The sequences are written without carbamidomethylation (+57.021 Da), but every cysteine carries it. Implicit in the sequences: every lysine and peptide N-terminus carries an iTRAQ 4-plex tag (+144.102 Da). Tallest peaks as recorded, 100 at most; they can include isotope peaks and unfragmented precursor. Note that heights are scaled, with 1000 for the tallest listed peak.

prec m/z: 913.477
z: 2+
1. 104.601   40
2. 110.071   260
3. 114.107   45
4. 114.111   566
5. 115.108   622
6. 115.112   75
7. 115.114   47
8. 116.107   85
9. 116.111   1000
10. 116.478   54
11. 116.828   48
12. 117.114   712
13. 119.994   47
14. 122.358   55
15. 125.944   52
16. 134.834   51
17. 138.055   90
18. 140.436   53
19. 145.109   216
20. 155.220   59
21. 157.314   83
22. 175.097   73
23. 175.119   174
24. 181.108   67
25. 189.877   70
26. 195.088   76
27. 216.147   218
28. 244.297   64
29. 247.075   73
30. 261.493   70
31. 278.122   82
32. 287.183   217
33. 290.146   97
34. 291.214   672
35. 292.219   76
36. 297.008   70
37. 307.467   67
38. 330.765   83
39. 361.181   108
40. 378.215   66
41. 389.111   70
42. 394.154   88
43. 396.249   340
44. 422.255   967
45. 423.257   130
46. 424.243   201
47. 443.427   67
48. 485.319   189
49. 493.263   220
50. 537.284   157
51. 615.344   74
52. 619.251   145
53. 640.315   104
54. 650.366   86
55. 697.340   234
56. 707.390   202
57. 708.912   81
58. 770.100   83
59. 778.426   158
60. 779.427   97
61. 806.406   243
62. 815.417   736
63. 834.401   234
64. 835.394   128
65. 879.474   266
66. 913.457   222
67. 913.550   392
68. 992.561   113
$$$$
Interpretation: AAHSEGHITAGLDMK
Confidence: 99%
Not ruled out: none
PTMs: only the fixed ones
Chemical formula: C72[13C]6H128N22[15N]2O24S
Intensity explained: 69%
Backbone bonds with an ion: 13 of 14
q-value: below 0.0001
Protein's organism: Mus musculus
Precursor neutral mass: 1824.939 Da
Assignments: 110.07 is imm(H); 114.11 is reporter ion; 114.11 is reporter ion; 115.11 is reporter ion; 115.11 is reporter ion; 115.11 is reporter ion; 116.11 is reporter ion; 116.11 is reporter ion; 117.11 is reporter ion; 145.11 is intact tag; 195.09 is int. GH; 216.15 is b1; 247.08 is int. DM; 287.18 is b2; 291.21 is y1; 292.22 is y1 iso1; 396.25 is a3; 422.26 is y2; 423.26 is y2 iso1; 424.24 is b3; 493.26 is b4-H2O; 537.28 is y3; 640.32 is b5; 650.37 is y4; 697.34 is b6; 707.39 is y5; 778.43 is y6; 779.43 is y6 iso1; 806.41 is a7; 834.40 is b7; 879.47 is y7; 992.56 is y8

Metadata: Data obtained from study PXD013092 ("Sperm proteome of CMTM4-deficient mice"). The biological material was derived from Mus musculus. Pooled sperm proteins reduced with DTT, alkylated with iodoacetamide, trypsin digested overnight, iTRAQ labelled; analysed on a Q Exactive. Sample details: material: sperm; itraq mix: Cmtm4 knockout and wild type. Proteins were proteolysed with trypsin. The instrument was Q Exactive.